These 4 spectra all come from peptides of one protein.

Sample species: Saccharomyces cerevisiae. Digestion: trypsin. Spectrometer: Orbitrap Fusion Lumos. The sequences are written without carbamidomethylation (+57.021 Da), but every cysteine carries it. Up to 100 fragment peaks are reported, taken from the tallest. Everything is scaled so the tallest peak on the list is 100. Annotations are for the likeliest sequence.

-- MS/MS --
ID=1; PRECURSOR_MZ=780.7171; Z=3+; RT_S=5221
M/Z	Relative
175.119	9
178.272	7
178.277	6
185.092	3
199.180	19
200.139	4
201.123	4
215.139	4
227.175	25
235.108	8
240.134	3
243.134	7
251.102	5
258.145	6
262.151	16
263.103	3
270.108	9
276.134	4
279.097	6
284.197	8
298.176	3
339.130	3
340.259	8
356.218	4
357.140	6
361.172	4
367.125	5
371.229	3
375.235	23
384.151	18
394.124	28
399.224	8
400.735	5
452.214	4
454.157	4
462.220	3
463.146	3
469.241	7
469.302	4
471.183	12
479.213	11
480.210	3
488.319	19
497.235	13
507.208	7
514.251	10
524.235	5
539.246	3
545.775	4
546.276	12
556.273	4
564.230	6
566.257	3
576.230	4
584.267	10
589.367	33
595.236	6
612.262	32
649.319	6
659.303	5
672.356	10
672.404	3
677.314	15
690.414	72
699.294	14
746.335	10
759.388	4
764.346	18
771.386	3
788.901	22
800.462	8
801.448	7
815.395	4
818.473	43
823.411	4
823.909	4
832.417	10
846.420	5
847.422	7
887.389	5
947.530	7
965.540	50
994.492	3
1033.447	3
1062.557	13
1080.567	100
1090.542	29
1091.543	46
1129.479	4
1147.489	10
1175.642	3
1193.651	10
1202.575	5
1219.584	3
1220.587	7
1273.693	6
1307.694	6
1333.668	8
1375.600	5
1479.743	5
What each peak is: 175.119 is y1; 262.151 is y2; 375.235 is y3; 488.319 is y4; 589.367 is y5; 690.414 is y6; 818.473 is y7; 965.540 is y8; 1080.567 is y9; 1193.651 is y10; 1307.694 is y11; 1479.743 is y13; 788.901 is y14^2; 832.417 is y15^2; 279.097 is b2; 394.124 is b3; 507.208 is b4; 677.314 is b5; 764.346 is b6; 1033.447 is b9; 1147.489 is b10; 1375.600 is b12; 672.404 is y6-H2O; 800.462 is y7-H2O; 801.448 is y7-NH3; 400.735 is y7-H2O^2; 947.530 is y8-H2O; 1062.557 is y9-H2O; 1175.642 is y10-H2O; 823.411 is y15-H2O^2; 823.909 is y15-NH3^2; 659.303 is b5-H2O; 746.335 is b6-H2O; 1129.479 is b10-H2O; 251.102 is a2; 479.213 is a4; 649.319 is a5; 185.092 is internal-SP; 199.180 is internal-IL-CO; 201.123 is internal-LS; 215.139 is internal-TI; 227.175 is internal-IL; 235.108 is internal-DF-CO; 240.134 is internal-K(+42.01)S-H2O; 258.145 is internal-K(+42.01)S; 263.103 is internal-DF; 270.108 is internal-PGD; 276.134 is internal-FQ; 284.197 is internal-LK(+42.01); 357.140 is internal-SPGD; 371.229 is internal-LK(+42.01)S; 384.151 is internal-PGDN; 399.224 is internal-DLK(+42.01); 497.235 is internal-PGDNI; 514.251 is internal-DDLK(+42.01); 612.262 is internal-PGDNID
Candidate: YDDLK(+42.01)SPGDNIDFQTTILSR
Estimated probability: 90%

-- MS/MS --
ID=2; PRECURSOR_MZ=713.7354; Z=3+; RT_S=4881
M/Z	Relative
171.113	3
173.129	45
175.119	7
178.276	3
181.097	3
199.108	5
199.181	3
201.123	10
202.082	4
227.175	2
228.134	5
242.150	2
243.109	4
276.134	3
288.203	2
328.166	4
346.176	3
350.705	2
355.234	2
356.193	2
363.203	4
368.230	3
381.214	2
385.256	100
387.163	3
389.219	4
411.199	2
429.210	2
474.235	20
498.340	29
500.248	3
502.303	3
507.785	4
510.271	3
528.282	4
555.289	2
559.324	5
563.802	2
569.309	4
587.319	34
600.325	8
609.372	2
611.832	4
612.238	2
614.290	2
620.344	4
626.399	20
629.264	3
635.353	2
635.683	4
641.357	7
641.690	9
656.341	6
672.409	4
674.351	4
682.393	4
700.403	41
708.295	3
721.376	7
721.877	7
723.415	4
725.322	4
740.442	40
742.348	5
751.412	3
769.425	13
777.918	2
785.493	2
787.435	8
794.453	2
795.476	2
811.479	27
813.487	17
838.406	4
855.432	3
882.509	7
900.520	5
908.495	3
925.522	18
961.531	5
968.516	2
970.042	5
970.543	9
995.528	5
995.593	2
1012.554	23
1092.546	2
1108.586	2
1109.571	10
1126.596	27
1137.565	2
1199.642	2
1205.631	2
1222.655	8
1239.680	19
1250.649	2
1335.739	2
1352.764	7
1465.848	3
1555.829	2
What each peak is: 175.119 is y1; 288.203 is y2; 385.256 is y3; 498.340 is y4; 626.399 is y5; 740.442 is y6; 811.479 is y7; 925.522 is y8; 1012.554 is y9; 1126.596 is y10; 563.802 is y10^2; 1239.680 is y11; 620.344 is y11^2; 1352.764 is y12; 1465.848 is y13; 970.042 is y17^2; 201.123 is b2; 674.351 is b6; 787.435 is b7; 900.520 is b8; 368.230 is y3-NH3; 609.372 is y5-NH3; 723.415 is y6-NH3; 794.453 is y7-NH3; 908.495 is y8-NH3; 995.528 is y9-NH3; 1108.586 is y10-H2O; 1109.571 is y10-NH3; 555.289 is y10-NH3^2; 1222.655 is y11-NH3; 611.832 is y11-NH3^2; 1335.739 is y12-NH3; 961.531 is y17-NH3^2; 381.214 is b4-H2O; 528.282 is b5-H2O; 656.341 is b6-H2O; 769.425 is b7-H2O; 882.509 is b8-H2O; 995.593 is b9-H2O; 173.129 is a2; 171.113 is internal-PT-CO; 181.097 is internal-PT-H2O; 199.108 is internal-PT; 199.181 is internal-LI-CO; 202.082 is internal-NS; 227.175 is internal-LI; 228.134 is internal-LN; 242.150 is internal-QL; 243.109 is internal-NQ; 276.134 is internal-FQ; 328.166 is internal-PTF-H2O; 346.176 is internal-PTF; 355.234 is internal-QLI; 356.193 is internal-NQI; 387.163 is internal-NSNA; 389.219 is internal-FQL; 429.210 is internal-LNSN; 474.235 is internal-PTFQ; 502.303 is internal-FQLI; 587.319 is internal-PTFQL; 700.403 is internal-PTFQLI; 970.543 is y17^2 isotope
Candidate: SLPTFQLILNSNANQIPLR
Estimated probability: 99%

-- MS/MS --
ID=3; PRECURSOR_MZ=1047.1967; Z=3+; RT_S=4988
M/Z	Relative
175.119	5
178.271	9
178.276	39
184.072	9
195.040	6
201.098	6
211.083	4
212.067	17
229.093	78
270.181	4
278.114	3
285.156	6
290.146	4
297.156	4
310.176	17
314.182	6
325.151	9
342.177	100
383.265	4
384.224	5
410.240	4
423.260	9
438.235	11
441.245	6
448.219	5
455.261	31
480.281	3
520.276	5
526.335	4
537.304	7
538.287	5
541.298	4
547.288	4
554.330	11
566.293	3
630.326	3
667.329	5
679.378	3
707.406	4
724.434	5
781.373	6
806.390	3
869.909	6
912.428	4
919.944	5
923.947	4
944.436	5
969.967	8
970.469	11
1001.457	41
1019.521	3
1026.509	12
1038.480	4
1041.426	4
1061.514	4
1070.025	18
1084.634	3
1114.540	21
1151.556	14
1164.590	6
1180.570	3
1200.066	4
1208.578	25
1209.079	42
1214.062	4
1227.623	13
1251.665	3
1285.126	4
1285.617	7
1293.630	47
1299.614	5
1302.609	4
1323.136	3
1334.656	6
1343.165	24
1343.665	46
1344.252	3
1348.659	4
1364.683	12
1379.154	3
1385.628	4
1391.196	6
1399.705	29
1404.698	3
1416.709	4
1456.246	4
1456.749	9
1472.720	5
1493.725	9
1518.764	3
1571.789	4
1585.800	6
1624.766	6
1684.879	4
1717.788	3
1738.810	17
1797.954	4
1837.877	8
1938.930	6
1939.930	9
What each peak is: 310.176 is y2; 423.260 is y3; 538.287 is y4; 667.329 is y5; 781.373 is y6; 944.436 is y7; 1001.457 is y8; 1114.540 is y9; 1227.623 is y10; 1364.683 is y11; 1493.725 is y12; 1624.766 is y13; 1738.810 is y14; 869.909 is y14^2; 1837.877 is y15; 1938.930 is y16; 969.967 is y16^2; 1026.509 is y17^2; 1070.025 is y18^2; 1151.556 is y19^2; 1208.578 is y20^2; 1293.630 is y21^2; 1343.165 is y22^2; 1399.705 is y23^2; 1456.246 is y24^2; 229.093 is b2; 342.177 is b3; 455.261 is b4; 554.330 is b5; 724.434 is b6; 520.276 is y4-H2O; 1061.514 is y18-NH3^2; 1200.066 is y20-NH3^2; 1285.126 is y21-NH3^2; 1334.656 is y22-NH3^2; 1391.196 is y23-NH3^2; 211.083 is b2-H2O; 212.067 is b2-NH3; 325.151 is b3-NH3; 438.235 is b4-NH3; 537.304 is b5-NH3; 707.406 is b6-NH3; 201.098 is a2; 314.182 is a3; 526.335 is a5; 270.181 is internal-VK(+42.01); 278.114 is internal-NY; 285.156 is internal-K(+42.01)N; 383.265 is internal-LVK(+42.01); 384.224 is internal-VK(+42.01)N; 448.219 is internal-K(+42.01)NY; 547.288 is internal-VK(+42.01)NY; 970.469 is y16^2 isotope; 1209.079 is y20^2 isotope; 1285.617 is y21-NH3^2 isotope; 1343.665 is y22^2 isotope; 1456.749 is y24^2 isotope; 1939.930 is y16 isotope
Candidate: NNILVK(+42.01)NYSLTVNMEHLIGYNEDIYK
Estimated probability: 90%

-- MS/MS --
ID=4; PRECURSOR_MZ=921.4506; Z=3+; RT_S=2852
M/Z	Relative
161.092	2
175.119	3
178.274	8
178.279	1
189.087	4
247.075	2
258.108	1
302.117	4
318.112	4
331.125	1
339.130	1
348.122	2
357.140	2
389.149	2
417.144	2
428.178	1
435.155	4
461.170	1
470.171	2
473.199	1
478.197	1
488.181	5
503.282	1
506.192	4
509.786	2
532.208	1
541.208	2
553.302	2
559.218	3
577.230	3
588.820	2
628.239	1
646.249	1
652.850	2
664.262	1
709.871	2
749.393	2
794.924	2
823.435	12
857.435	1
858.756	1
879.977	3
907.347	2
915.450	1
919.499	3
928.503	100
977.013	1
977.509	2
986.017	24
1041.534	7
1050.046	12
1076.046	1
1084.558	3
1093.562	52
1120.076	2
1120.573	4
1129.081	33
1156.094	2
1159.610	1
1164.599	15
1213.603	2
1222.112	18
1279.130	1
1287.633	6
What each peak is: 175.119 is y1; 509.786 is y9^2; 553.302 is y10^2; 588.820 is y11^2; 652.850 is y12^2; 709.871 is y13^2; 794.924 is y15^2; 823.435 is y16^2; 879.977 is y17^2; 928.503 is y18^2; 986.017 is y19^2; 1050.046 is y20^2; 1093.562 is y21^2; 1129.081 is y22^2; 1164.599 is y23^2; 1222.112 is y24^2; 1287.633 is y25^2; 858.756 is y25^3; 189.087 is b2; 435.155 is b4; 506.192 is b5; 577.230 is b6; 664.262 is b7; 907.347 is b9; 1159.610 is y11-NH3; 919.499 is y18-H2O^2; 977.013 is y19-H2O^2; 977.509 is y19-NH3^2; 1041.534 is y20-NH3^2; 1084.558 is y21-H2O^2; 1120.076 is y22-H2O^2; 1120.573 is y22-NH3^2; 1156.094 is y23-NH3^2; 1213.603 is y24-NH3^2; 1279.130 is y25-NH3^2; 302.117 is b3-H2O; 417.144 is b4-H2O; 488.181 is b5-H2O; 559.218 is b6-H2O; 646.249 is b7-H2O; 161.092 is a2; 478.197 is a5; 915.450 is p-H2O^3; 247.075 is internal-MD; 258.108 is internal-DAA; 318.112 is internal-MDA; 331.125 is internal-SQD; 348.122 is internal-TMD; 389.149 is internal-MDAA; 428.178 is internal-SQDP
Candidate: STMDAASQDPIGGLNQASGTSLSEIRR
Estimated probability: 99%

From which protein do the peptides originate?
Minichromosome maintenance protein 5 (MCM5, P29496).

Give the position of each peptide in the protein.
NNILVKNYSLTVNMEHLIGYNEDIYK (52-77), SLPTFQLILNSNANQIPLR (131-149), YDDLKSPGDNIDFQTTILSR (530-549), STMDAASQDPIGGLNQASGTSLSEIRR (687-713).

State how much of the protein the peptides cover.
The coverage comes to 92 of 775 residues, or 12%.